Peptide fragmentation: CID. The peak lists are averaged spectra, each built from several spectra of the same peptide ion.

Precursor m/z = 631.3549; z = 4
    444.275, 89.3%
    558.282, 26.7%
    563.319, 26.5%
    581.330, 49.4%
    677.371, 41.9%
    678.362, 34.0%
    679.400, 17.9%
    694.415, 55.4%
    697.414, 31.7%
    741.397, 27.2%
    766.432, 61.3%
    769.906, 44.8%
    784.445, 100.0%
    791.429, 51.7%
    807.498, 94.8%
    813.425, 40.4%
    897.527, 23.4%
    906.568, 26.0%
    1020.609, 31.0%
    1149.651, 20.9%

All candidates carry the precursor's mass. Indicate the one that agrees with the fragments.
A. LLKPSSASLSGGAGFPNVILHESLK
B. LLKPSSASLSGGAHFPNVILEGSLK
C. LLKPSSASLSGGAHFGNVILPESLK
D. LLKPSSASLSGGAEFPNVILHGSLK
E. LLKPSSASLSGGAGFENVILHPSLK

E, sequence LLKPSSASLSGGAGFENVILHPSLK.

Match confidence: 99%
Matched peaks:
b8 784.45
y7 807.50
y4 444.28
b8-H2O 766.43
y6 694.42
y5 581.33
y15^2 769.91
y12^2 677.37
y16^2 813.43
b15-H2O^2 678.36
b7 697.41
y9 1020.61
y14^2 741.40
y5-H2O 563.32
y8 906.57
b9 897.53
y10 1149.65
b7-H2O 679.40